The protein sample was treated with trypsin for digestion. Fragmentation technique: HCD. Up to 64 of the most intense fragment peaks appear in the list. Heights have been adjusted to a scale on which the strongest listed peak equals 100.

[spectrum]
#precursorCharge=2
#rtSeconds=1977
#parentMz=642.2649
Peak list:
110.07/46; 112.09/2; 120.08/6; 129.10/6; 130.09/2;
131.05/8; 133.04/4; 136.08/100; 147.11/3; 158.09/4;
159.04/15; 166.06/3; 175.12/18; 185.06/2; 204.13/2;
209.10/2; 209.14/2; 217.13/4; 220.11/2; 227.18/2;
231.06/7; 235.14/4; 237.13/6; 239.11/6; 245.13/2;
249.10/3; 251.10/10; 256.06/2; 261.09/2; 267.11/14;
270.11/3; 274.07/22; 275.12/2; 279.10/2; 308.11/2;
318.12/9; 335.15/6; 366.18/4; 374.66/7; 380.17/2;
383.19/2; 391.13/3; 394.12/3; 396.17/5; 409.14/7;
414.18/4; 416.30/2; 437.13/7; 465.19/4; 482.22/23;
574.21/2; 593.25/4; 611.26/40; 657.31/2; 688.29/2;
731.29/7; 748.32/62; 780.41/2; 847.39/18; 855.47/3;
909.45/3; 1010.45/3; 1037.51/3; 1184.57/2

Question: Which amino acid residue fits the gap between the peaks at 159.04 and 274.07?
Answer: Gap 115.03: aspartate (D), residue mass 115.03.

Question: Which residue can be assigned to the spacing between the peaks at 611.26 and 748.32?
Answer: The separation is 137.06, consistent with histidine (H) at residue mass 137.06.

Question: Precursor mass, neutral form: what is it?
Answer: 1282.515 Da, where the mass equals 2 times (m/z − 1.00728).

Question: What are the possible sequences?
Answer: [+43.0058]-DDYVHEFC[+57.0215]R
Posterior probability: 99%
Next best: -

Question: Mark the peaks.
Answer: y1 at 175.12, y2 at 335.15, y3 at 482.22, y4 at 611.26, y5 at 748.32, y5++ at 374.66, y6 at 847.39, y7 at 1010.45, b1 at 159.04, b2 at 274.07, b3 at 437.13, y1-NH3 at 158.09, y2-NH3 at 318.12, y3-NH3 at 465.19, y4-H2O at 593.25, y5-NH3 at 731.29, b2-H2O at 256.06, a1 at 131.05, a3 at 409.14, int. VH-CO at 209.14, int. VH at 237.13, int. HE-CO at 239.11, int. HE-H2O at 249.10, int. DY-CO at 251.10, int. HE at 267.11, int. DY at 279.10, int. FC[+57.0215] at 308.11, int. VHE at 366.18, int. HEF-H2O at 396.17, int. HEF at 414.18, int. HEFC[+57.0215] at 574.21, imm H at 110.07, imm R-NH3 at 112.09, imm F at 120.08, imm C(cam) at 133.04, imm Y at 136.08

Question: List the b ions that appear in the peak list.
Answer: b1, b2 and b3.

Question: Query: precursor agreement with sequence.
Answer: From the calculated m/z, 642.2591, an error of +9.0 ppm follows.